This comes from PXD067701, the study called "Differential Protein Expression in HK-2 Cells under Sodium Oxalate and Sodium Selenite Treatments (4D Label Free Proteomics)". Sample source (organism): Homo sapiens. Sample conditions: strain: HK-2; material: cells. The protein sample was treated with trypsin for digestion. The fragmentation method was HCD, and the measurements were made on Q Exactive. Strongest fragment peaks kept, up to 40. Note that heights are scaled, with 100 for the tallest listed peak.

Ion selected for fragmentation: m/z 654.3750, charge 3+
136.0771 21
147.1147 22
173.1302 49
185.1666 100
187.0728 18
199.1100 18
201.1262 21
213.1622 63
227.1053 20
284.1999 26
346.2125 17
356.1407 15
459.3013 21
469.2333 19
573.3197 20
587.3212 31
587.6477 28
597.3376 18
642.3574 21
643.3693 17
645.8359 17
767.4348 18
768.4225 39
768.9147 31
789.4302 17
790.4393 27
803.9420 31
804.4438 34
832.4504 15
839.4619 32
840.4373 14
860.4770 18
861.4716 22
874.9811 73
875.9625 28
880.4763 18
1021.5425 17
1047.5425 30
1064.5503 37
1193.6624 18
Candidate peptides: {"VLAAAGGVEHQQLLDLAQK": 0.90}
Formula: C86H145N25O27
Error: +14.8 ppm
Matched intensity: 45%
Bonds covered: 7 of 18
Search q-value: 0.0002
From protein: Cytochrome b-c1 complex subunit 1, mitochondrial (UQCRC1, P31930)
Stretches of unproven order: V1-L2, A5-E9, H10-D15, A17-Q18
Fragment annotation: 147.11 y1 +K | 346.21 y3 +AQ | 459.30 y4 +L | 1193.66 y10 | 597.34 y10 2+ | 803.94 y15 2+ | 839.46 y16 2+ +A | 874.98 y17 2+ +A | 213.16 b2 +VL | 284.20 b3 +A | 768.42 b9 | 185.17 a2 | 804.44 y15 2+ isotope